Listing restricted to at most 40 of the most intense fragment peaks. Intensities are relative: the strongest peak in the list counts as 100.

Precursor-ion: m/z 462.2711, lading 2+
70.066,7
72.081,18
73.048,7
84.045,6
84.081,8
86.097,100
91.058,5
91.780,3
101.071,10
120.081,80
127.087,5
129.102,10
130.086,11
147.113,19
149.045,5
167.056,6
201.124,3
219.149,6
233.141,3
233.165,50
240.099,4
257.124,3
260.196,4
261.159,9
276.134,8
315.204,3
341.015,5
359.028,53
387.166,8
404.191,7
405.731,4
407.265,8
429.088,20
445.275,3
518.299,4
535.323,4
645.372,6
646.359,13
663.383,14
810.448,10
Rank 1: LFQQFLK
Estimated confidence: almost certain, 99%
Chemical formula: C46H70N10O10; Error: +0.0 ppm; Share of listed intensity explained: 69%; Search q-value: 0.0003; Source protein: Rhodopsin kinase GRK1 (Grk1, Q9WVL4); Residues: 71-77; Protein's organism: Mus musculus
Fragment matches: {"84.045": "imm Q-17", "84.081": "imm K-17", "86.097": "imm L/I", "101.071": "imm Q", "120.081": "imm F", "129.102": "y1-18", "130.086": "y1-17", "147.113": "y1", "233.165": "a2", "257.124": "internal QQ", "260.196": "y2", "261.159": "b2", "276.134": "internal FQ", "404.191": "internal FQQ", "405.731": "y6^2", "407.265": "y3", "518.299": "y4-17", "535.323": "y4", "646.359": "y5-17", "663.383": "y5", "810.448": "y6"}

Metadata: The sample material stems from Mus musculus. The sample: material: retina; genotype: wild type; health: healthy; time: postnatal day 38; setting: dark rearing to postnatal day 28, then cyclic light rearing for 9 days; sex: female. Digestion protease: trypsin. The instrument was Q Exactive, and the fragmentation method was HCD.